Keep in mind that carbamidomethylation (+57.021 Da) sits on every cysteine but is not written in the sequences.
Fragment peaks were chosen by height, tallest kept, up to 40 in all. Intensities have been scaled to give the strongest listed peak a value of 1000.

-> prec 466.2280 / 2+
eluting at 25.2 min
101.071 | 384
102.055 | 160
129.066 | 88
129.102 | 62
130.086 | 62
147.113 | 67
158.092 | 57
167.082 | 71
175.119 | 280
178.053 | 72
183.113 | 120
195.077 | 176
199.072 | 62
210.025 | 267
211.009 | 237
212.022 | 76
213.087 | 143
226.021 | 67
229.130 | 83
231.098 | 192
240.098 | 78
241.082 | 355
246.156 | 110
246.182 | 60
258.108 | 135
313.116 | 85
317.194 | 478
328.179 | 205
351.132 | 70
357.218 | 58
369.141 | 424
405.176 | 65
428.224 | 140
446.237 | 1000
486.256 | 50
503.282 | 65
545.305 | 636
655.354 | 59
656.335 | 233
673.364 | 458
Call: EEQVEAAR
Conf.: 0.99
Runners-up: none
Chemical formula: C37H62N12O16; Theoretical neutral mass: 930.4407 Da; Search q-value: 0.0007; Source protein: Helicase SRCAP (SRCAP, Q6ZRS2); Taxon: Homo sapiens
Peaks accounted for: 446.237 y4 | 545.305 y5 | 317.194 y3 | 673.364 y6 | 369.141 b3-H2O | 101.071 immonium Q | 241.082 b2-H2O | 175.119 y1 | 656.335 y6-NH3 | 328.179 y6-H2O 2+ | 231.098 a2 | 102.055 a1 | 428.224 y4-H2O | 258.108 EQ internal | 246.156 y2 | 229.130 y2-NH3 | 240.098 EQ-H2O internal | 655.354 y6-H2O | 158.092 y1-NH3

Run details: Proteolytic enzyme: trypsin. Instrument and fragmentation method: Q Exactive, HCD.